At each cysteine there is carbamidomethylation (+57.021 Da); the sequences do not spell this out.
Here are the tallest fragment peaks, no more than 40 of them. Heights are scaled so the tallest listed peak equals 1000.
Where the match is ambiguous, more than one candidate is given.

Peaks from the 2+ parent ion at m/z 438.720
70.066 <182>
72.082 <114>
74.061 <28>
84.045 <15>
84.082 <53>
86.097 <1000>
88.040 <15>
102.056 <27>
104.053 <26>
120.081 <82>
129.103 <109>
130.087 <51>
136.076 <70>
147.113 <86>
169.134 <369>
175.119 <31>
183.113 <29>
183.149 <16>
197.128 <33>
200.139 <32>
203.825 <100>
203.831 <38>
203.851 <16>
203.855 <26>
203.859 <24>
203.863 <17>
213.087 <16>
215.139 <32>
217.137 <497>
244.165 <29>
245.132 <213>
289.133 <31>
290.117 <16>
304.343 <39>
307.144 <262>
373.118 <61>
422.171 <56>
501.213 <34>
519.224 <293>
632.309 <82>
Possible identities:
  IMIPDCK 99%
Explained intensity: 73%; Cleavages seen: 5 of 6; Precursor neutral mass: 875.425 Da; Order not fixed by the main ion series: I1-M2
Labelled peaks:
- imm P, 70.066
- imm K-17, 84.082
- imm L/I, 86.097
- imm D, 88.040
- imm M, 104.053
- y1-18, 129.103
- y1-17, 130.087
- y1, 147.113
- int. PD, 213.087
- a2, 217.137
- b2, 245.132
- y2-18, 289.133
- y2-17, 290.117
- y2, 307.144
- int. PDC, 373.118
- y3, 422.171
- y4-18, 501.213
- y4, 519.224
- y5, 632.309

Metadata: Digestion protease: trypsin. Data acquired on Q Exactive.